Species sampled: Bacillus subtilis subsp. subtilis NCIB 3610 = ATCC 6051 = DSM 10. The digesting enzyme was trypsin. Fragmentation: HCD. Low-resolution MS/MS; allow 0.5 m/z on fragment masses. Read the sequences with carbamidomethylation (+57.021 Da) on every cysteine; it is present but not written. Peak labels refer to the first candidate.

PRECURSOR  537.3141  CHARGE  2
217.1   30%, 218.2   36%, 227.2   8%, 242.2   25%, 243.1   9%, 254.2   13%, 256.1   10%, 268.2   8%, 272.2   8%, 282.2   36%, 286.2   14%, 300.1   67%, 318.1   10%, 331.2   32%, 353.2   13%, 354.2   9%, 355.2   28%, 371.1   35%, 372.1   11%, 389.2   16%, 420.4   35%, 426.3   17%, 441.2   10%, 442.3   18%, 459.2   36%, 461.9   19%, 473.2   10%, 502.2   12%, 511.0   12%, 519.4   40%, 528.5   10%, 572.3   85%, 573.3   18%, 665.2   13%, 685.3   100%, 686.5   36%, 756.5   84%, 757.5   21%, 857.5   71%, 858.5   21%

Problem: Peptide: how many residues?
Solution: 10 residues.

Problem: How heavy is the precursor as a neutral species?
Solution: By the relation M = (m/z − 1.00728) × 2, M is 1072.614 Da.

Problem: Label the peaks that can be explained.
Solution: {"y2 +AK": 218.2, "y3 +I": 331.2, "y4 +Q": 459.2, "y5 +L": 572.3, "y6 +L": 685.3, "y7 +A": 756.5, "y8 +T": 857.5, "b2 +DT": 217.1, "b3 +T": 318.1, "b4 +A": 389.2, "b5 +L": 502.2, "y4-H2O": 441.2, "b3-H2O": 300.1, "b4-H2O": 371.1, "prec-H2O²⁺": 528.5, "b4-H2O 13C": 372.1, "y5 13C": 573.3, "y6 13C": 686.5, "y7 13C": 757.5, "y8 13C": 858.5}

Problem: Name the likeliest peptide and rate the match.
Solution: DTTALLQIAK
Posterior probability: 99%

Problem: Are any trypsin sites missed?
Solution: No missed cleavages.

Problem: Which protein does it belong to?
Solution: UDP-glucose 6-dehydrogenase TuaD (tuaD, O32271), residues 265 to 274.

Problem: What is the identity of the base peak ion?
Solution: m/z 685.3 is assigned as y6, that is, the last 6 residues (LLQIAK), charge 1+.

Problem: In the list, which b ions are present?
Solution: b2, b3, b4 and b5.